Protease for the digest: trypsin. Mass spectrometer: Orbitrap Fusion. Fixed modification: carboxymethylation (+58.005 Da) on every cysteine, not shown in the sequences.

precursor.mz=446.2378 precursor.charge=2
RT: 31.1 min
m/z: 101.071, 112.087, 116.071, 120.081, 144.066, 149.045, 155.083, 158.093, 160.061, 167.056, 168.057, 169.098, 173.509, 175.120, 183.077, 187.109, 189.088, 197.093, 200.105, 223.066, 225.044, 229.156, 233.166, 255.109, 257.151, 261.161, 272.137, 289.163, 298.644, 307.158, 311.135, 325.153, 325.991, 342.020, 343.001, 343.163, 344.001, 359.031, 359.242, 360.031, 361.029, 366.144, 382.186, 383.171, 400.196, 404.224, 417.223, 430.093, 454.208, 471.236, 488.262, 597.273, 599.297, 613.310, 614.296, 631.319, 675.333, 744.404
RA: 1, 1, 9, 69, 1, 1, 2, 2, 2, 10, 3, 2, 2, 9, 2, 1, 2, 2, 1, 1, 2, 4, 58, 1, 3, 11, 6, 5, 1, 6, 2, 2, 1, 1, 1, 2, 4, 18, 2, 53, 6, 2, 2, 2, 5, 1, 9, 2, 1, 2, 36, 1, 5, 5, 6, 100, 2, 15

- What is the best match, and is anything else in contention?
  FLE(me)AQNR (good)

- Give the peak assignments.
  imm(Q) at 101.071 | imm(R-NH3) at 112.087 | imm(F) at 120.081 | y1-NH3 at 158.093 | y1 at 175.120 | internal AQ at 200.105 | internal LE(me)-CO at 229.156 | a2 at 233.166 | internal LE(me) at 257.151 | b2 at 261.161 | y2-NH3 at 272.137 | y2 at 289.163 | y5-H2O^2 at 307.158 | internal E(me)AQ-H2O at 325.153 | internal E(me)AQ at 343.163 | y3-NH3 at 400.196 | b3 at 404.224 | y3 at 417.223 | y4-NH3 at 471.236 | y4 at 488.262 | y5-H2O at 613.310 | y5-NH3 at 614.296 | y5 at 631.319 | y6 at 744.404

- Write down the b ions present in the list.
  b2 and b3.

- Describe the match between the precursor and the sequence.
  Compared with the calculated m/z (446.2378), the error amounts to 0.0 ppm.